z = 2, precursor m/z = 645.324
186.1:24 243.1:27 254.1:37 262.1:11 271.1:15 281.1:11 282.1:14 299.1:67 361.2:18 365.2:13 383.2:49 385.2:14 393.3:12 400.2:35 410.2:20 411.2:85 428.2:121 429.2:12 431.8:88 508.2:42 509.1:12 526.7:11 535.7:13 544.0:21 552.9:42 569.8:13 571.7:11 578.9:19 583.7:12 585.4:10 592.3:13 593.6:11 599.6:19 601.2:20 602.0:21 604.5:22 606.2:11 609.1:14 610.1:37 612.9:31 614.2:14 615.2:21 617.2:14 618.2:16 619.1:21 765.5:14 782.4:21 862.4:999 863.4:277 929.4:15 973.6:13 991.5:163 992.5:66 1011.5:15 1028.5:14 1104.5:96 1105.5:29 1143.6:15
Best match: ANLEPQEFVDK
Reliability: almost certain
Calculated monoisotopic mass: 1288.6299 Da
Explained intensity: 79%
Cleavages seen: 8 of 10
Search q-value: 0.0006
Protein's organism: Mesomycoplasma hyopneumoniae
Measured neutral mass: 1288.633 Da
Residues whose order the peaks leave open: Q6-E7, D10-K11
Assignments:
862.4: y7
863.4: y7 M+1
991.5: y8
428.2: b4
1104.5: y9
431.8: y7^2
411.2: b4-NH3
299.1: b3
992.5: y8 M+1
383.2: y6^2
552.9: y9^2
610.1: y10^2
400.2: a4
1105.5: y9 M+1
186.1: b2
619.1: y5-H2O
782.4: b7
410.2: b4-H2O
361.2: y3
929.4: b8
1028.5: b9
429.2: b4 M+1

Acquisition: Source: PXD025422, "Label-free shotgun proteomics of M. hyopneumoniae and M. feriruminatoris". The study's record names Mesomycoplasma hyopneumoniae 232 and Mycoplasma feriruminatoris. Experimental condition: strain: 232; material: cells; medium: Hayflick medium without glucose with 0.5% sodium pyruvate; time: 48 h growth. The sample was digested using trypsin. Fragment spectra were generated by CID and measured on LTQ Orbitrap Velos. The fragment scans are low resolution (about ±0.5 m/z).